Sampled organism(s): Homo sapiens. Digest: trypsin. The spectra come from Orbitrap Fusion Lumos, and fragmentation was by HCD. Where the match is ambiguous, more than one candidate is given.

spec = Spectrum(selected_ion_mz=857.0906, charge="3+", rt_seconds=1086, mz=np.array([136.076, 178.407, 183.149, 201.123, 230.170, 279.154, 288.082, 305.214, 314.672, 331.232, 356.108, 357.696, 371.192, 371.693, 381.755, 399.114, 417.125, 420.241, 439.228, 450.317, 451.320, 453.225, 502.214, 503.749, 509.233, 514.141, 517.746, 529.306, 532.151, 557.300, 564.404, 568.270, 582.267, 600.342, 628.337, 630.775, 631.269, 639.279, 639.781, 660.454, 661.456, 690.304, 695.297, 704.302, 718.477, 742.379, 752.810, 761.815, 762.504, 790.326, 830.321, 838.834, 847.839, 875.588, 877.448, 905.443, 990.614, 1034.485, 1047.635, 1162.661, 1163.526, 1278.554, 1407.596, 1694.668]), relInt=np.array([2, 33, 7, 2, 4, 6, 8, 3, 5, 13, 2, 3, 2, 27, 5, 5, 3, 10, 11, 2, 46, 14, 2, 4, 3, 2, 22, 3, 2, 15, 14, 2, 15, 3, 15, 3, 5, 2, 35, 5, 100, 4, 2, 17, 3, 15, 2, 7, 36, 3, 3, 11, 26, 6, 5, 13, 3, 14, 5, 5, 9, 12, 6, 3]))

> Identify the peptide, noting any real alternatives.
[TMTpro]-DHANYEEDEN[Deamidated]GDITPIK[TMTpro] [very strong, 99%]

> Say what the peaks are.
136.076 [Y immonium] | 279.154 [b_2²⁺] | 288.082 [int(N[Deamidated]GD)] | 305.214 [whole tag] | 314.672 [b_3²⁺] | 331.232 [y_3²⁺] | 371.693 [b_4²⁺] | 381.755 [y_4²⁺] | 417.125 [int(DEN[Deamidated]G)] | 420.241 [b_1] | 451.320 [y_1] | 453.225 [b_5²⁺] | 509.233 [b_6-NH3²⁺] | 517.746 [b_6²⁺] | 529.306 [a_2] | 557.300 [b_2] | 564.404 [y_2] | 582.267 [b_7²⁺] | 600.342 [a_3] | 628.337 [b_3] | 630.775 [b_8-H2O²⁺] | 631.269 [b_8-NH3²⁺] | 639.781 [b_8²⁺] | 661.456 [y_3] | 695.297 [b_9-H2O²⁺] | 704.302 [b_9²⁺] | 742.379 [b_4] | 752.810 [b_10-H2O²⁺] | 761.815 [b_10²⁺] | 762.504 [y_4] | 790.326 [b_11²⁺] | 838.834 [b_12-H2O²⁺] | 847.839 [b_12²⁺] | 875.588 [y_5] | 877.448 [a_5] | 905.443 [b_5] | 990.614 [y_6] | 1034.485 [b_6] | 1047.635 [y_7] | 1162.661 [y_8] | 1163.526 [b_7] | 1278.554 [b_8] | 1407.596 [b_9] | 1694.668 [b_12]

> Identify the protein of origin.
M-phase phosphoprotein 6 (MPHOSPH6, Q99547), residues 134 to 150.

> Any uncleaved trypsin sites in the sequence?
No missed sites.

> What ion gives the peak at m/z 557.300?
That's b_2 at m/z 557.300, in other words the first 2 residues (DH), charge 1+.

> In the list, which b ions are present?
b1, b2, b3, b4, b5, b6, b7, b8, b9, b10, b11 and b12.